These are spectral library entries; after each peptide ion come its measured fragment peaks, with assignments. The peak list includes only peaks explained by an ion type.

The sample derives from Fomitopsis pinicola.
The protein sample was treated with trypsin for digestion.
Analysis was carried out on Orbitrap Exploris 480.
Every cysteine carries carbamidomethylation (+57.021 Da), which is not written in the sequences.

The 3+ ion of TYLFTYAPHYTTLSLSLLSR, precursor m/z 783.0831
120.080, 15 Imm-F;
136.077, 18 Imm-Y;
175.118, 10 y1;
237.123, 100 a2;
265.119, 61 b2;
378.204, 16 b3;
488.323, 9 y4;
575.353, 7 y5;
695.884, 9 y12²⁺;
744.419, 17 y13²⁺;
1042.072, 20 y18²⁺;
1090.648, 26 y10;
1253.711, 19 y11;
1487.830, 29 y13
Est. probability: 99%